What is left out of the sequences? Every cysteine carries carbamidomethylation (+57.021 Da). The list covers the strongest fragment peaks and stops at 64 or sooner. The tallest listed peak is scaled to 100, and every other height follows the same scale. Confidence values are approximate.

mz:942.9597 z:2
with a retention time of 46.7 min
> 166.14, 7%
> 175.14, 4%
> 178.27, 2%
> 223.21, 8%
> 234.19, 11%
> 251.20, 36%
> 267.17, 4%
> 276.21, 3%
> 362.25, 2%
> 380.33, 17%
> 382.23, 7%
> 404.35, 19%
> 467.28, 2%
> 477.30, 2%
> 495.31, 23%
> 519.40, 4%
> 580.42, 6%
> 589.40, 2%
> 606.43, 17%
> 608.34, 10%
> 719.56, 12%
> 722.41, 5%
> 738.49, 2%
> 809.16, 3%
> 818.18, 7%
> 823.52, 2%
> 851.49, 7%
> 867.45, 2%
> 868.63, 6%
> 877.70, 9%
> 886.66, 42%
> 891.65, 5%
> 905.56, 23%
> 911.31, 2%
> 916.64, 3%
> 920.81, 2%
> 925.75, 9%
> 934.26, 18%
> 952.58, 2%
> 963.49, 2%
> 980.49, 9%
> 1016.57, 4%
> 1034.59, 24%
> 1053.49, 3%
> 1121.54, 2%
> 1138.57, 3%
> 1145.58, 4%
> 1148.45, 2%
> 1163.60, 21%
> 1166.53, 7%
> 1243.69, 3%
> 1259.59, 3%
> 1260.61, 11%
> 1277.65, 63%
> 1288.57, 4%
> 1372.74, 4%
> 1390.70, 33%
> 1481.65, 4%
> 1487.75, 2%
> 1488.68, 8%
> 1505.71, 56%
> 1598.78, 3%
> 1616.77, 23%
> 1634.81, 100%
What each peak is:
ion	m/z
y1 +R	175.14
y2 +T	276.21
y3 +K	404.35
y4 +D	519.40
y5 +S	606.43
y6 +I	719.56
y7 +W	905.56
y8 +E	1034.59
y9 +E	1163.60
y10 +N	1277.65
y11 +I	1390.70
y12 +D	1505.71
y13 +E	1634.81
y13^2	818.18
y14^2 +H	886.66
b2 +LH	251.20
b3 +E	380.33
b4 +D	495.31
b5 +I	608.34
b6 +N	722.41
b7 +E	851.49
b8 +E	980.49
b9 +W	1166.53
b12 +ISD	1481.65
y5-17	589.40
y8-18	1016.57
y9-18	1145.58
y10-18	1259.59
y10-17	1260.61
y11-18	1372.74
y12-18	1487.75
y12-17	1488.68
y13-18	1616.77
y14-18^2	877.70
b2-17	234.19
b3-18	362.25
b4-18	477.30
b8-17	963.49
b9-18	1148.45
a2	223.21
a4	467.28
a5	580.42
a7	823.52
a8	952.58
a9	1138.57
p-18^2	934.26
Top hit: LHEDINEEWISDKTR - very high
PTMs: none
Molecular formula: C81H125N23O29
Theoretical neutral mass: 1883.9014 Da
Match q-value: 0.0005
Protein match: NADH-ubiquinone oxidoreductase 75 kDa subunit, mitochondrial (NDUFS1, A0ABM5EMY0)
Position in protein: 278-292
Protein's organism: Pogona vitticeps

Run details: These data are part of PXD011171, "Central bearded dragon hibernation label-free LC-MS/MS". The biological material was derived from Pogona vitticeps. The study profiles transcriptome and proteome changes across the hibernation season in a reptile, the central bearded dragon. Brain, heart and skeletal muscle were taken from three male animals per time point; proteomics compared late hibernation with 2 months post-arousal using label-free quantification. The digesting enzyme was trypsin. Acquisition was done on Orbitrap Fusion Lumos. Fragments were measured at unit resolution, so match them within 0.5 m/z.